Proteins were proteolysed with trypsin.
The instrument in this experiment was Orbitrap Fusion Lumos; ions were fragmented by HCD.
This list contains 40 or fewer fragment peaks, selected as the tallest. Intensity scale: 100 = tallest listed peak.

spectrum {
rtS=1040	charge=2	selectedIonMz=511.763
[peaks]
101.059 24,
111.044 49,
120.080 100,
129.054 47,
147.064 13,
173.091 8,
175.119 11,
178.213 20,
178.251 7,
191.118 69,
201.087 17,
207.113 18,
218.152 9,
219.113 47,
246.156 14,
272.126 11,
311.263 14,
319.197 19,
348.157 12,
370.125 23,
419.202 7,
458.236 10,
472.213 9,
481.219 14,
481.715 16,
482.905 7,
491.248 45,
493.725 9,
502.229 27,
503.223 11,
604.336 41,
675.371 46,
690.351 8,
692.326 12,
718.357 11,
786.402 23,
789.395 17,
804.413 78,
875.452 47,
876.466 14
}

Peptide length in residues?
Number of residues: 10.

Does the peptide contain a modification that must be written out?
The answer is no.

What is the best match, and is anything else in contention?
1) FAEALGDTAK | 0.99

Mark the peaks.
immonium F at 120.08; internal-TA at 173.09; a2 at 191.12; internal-AE at 201.09; y2 at 218.15; b2 at 219.11; internal-AEA at 272.13; y3 at 319.20; b3 at 348.16; y5 at 491.25; y6 at 604.34; y7 at 675.37; y8-H2O at 786.40; y8 at 804.41; y9 at 875.45

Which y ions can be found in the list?
y2, y3, y5, y6, y7, y8 and y9.

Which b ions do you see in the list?
b2 and b3.